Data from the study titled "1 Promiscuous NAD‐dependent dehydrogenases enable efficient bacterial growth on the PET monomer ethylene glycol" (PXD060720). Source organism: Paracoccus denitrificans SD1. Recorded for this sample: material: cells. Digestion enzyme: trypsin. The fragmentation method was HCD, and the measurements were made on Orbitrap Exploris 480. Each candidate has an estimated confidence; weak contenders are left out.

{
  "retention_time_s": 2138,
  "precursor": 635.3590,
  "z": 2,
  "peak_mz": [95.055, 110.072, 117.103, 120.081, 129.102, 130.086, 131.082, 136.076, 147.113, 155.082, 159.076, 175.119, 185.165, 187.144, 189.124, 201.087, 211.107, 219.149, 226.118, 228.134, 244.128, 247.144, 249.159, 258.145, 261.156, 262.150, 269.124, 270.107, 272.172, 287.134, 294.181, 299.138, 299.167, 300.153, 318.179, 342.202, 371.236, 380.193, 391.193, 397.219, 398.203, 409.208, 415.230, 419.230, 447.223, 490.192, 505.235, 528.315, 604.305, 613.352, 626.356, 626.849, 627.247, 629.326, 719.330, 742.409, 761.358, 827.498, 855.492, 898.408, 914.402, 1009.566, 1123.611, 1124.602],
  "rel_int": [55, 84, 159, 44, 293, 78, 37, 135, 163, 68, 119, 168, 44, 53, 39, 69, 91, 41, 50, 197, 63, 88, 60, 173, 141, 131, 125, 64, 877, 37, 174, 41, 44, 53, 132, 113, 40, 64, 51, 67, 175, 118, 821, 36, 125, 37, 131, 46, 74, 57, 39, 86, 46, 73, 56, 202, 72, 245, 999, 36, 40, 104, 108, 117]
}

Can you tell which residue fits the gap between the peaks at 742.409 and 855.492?
Observed 113.083, residue mass 113.084, matched to leucine or isoleucine (L/I).

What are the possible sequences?
TLREELLPGNK
Probability correct: 99%

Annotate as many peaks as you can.
b7 = 855.492; y4 = 415.230; y1-H2O = 129.102; a7 = 827.498; b6 = 742.409; y4-NH3 = 398.203; y1 = 147.113; y2 = 261.156; y3 = 318.179; internal-PGN = 269.124; b10 = 1123.611; b9 = 1009.566; prec-NH3²⁺ = 626.849; y1-NH3 = 130.086; b5 = 629.326; y4-H2O = 397.219; y2-NH3 = 244.128; a2 = 187.144; y5 = 528.315; b3 = 371.236; prec-H2O²⁺ = 626.356

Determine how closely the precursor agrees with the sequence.
That is an error of -4.3 ppm, since the calculated m/z is 635.3617.

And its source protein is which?
N-acetylneuraminate synthase (Pden_3556, A1B7Y2), residues 3 to 13.

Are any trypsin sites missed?
The count is 1, after R3.